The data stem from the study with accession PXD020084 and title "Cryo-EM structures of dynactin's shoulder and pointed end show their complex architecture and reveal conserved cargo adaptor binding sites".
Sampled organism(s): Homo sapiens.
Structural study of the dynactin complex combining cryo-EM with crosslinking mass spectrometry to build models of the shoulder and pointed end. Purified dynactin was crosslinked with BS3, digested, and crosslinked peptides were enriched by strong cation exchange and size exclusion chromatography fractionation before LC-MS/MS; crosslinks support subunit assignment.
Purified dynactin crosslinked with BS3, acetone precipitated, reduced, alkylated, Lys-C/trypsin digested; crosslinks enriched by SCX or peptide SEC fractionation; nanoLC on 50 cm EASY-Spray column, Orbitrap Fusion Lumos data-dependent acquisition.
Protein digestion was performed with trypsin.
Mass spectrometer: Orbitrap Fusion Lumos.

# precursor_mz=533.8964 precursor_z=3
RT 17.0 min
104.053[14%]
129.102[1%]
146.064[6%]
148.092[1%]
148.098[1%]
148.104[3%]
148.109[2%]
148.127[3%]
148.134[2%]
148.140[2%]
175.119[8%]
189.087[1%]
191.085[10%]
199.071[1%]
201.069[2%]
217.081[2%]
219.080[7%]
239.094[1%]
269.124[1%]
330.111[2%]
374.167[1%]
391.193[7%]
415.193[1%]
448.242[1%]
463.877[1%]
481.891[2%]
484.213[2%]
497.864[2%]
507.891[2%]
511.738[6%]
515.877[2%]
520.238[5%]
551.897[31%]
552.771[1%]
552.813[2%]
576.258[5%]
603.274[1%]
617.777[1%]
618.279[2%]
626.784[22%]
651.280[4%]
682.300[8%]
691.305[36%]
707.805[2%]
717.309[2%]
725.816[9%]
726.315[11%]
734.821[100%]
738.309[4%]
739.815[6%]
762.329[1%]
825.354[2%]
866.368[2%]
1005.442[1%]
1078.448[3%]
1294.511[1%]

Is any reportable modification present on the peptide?
No, nothing to report.

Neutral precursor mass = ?
1598.667 Da = 3 × (m/z − 1.00728).

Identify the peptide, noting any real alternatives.
MSETERQSMESER (0.99)

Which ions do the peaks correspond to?
104.053 is immonium M; 175.119 is y1; 189.087 is int. SE-CO; 191.085 is a2; 199.071 is int. SE-H2O; 201.069 is b2-H2O; 217.081 is int. SE; 219.080 is b2; 330.111 is b3-H2O; 374.167 is y3-NH3; 391.193 is y3; 511.738 is y8²⁺; 520.238 is y4; 576.258 is y9²⁺; 617.777 is y10-H2O²⁺; 618.279 is y10-H2O²⁺ M+1; 626.784 is y10²⁺; 651.280 is y5; 682.300 is y11-H2O²⁺; 691.305 is y11²⁺; 725.816 is y12-H2O²⁺; 726.315 is y12-NH3²⁺; 734.821 is y12²⁺; 738.309 is y6; 866.368 is y7; 1005.442 is y8-NH3